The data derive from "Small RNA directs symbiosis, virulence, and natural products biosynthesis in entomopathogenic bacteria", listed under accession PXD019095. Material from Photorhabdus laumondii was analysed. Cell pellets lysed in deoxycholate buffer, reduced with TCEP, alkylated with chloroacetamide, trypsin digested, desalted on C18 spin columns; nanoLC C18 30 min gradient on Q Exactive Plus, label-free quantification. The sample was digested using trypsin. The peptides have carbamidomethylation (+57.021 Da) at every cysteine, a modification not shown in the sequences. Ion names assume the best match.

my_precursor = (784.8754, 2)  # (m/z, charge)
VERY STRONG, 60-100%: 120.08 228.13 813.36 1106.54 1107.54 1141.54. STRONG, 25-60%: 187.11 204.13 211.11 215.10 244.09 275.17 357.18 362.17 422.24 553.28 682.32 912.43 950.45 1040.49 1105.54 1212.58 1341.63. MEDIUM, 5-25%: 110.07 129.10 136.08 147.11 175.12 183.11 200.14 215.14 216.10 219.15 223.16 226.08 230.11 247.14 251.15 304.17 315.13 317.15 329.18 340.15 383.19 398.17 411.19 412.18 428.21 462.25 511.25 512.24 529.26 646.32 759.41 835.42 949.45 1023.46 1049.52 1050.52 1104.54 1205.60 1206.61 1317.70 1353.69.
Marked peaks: y1 +K 147.11; y2 +G 204.13; y3 +A 275.17; y4 +F 422.24; y5 +M 553.28; y6 +E 682.32; y7 +M 813.36; y8 +V 912.43; y9 +Q 1040.49; y10 +T 1141.54; y11 +A 1212.58; y12 +E 1341.63; b2 +LN 228.13; b3 +E 357.18; b4 +A 428.21; b5 +T 529.26; y1-H2O 129.10; y2-NH3 187.11; y9-NH3 1023.46; b2-NH3 211.11; b3-NH3 340.15; b4-NH3 411.19; b5-H2O 511.25; a2 200.14; a3 329.18; int. NE-CO 216.10; int. NE-H2O 226.08; int. TQ 230.11; int. NE 244.09; int. NEA 315.13; imm F 120.08; b4-NH3 13C 412.18
Shortlist:
  LNEATQVMEMFAGK (confidence 99%)
Chemical formula: C67H109N17O22S2 | Mass error: -0.8 ppm | Matched intensity: 64% | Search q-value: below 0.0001 | Species: Photorhabdus laumondii | Order not shown by the fragments: L1-N2